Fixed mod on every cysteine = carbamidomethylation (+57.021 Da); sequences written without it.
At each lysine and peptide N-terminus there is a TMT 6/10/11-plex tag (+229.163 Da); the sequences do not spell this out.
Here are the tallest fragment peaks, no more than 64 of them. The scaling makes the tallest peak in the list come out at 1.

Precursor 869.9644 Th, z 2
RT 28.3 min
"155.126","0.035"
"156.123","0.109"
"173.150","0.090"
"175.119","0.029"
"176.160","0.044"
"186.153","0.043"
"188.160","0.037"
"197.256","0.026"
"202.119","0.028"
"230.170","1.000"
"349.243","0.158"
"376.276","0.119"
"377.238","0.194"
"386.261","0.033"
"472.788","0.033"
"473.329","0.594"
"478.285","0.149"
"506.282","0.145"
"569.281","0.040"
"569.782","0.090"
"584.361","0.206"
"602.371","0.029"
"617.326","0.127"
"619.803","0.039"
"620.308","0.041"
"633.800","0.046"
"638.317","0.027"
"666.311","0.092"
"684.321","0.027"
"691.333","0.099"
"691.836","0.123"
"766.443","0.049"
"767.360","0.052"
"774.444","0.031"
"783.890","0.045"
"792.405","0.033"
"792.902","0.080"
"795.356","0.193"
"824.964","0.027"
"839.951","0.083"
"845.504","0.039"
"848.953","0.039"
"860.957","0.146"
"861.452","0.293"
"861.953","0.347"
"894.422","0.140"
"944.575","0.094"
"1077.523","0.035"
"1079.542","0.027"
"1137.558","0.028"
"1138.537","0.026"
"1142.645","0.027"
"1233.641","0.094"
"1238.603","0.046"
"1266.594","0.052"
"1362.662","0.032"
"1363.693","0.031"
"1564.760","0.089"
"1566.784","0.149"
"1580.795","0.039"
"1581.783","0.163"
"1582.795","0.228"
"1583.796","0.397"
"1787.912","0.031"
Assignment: FECEVSREPK
Confidence in the match: secure, 99%
PTMs: only the fixed ones
Chemical formula: C70[13C]8H125N17[15N]2O23S
Matched intensity: 64%
Backbone bonds with an ion: 8 of 9
Source protein: Titin (Ttn, A2ASS6)
Location: 13648-13657
Peaks accounted for:
| m/z | ion |
|---|---|
| 376.276 | y1 |
| 473.329 | y2 |
| 602.371 | y3 |
| 845.504 | y5 |
| 944.575 | y6 |
| 472.788 | y6²⁺ |
| 1233.641 | y8 |
| 617.326 | y8²⁺ |
| 377.238 | b1 |
| 506.282 | b2 |
| 666.311 | b3 |
| 795.356 | b4 |
| 894.422 | b5 |
| 1137.558 | b7 |
| 569.281 | b7²⁺ |
| 1266.594 | b8 |
| 633.800 | b8²⁺ |
| 584.361 | y3-H2O |
| 349.243 | a1 |
| 478.285 | a2 |
| 638.317 | a3 |
| 767.360 | a4 |
| 1238.603 | a8 |
| 860.957 | precursor-H2O²⁺ |
| 861.452 | precursor-NH3²⁺ |
| 230.170 | cleaved tag |
| 861.953 | precursor-NH3²⁺ isotope |

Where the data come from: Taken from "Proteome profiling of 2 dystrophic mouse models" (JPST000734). The sample was taken from Mus musculus. The sample: strain: C57BL/6 background; material: tibialis anterior muscle; health: mixed: healthy and Duchenne muscular dystrophy models; multiplexed genotypes: wild type, mdx, mdx52 (3 mice each); fraction: IEF fraction 66. Digestion of the proteins employed trypsin. Measured on Q Exactive (HCD).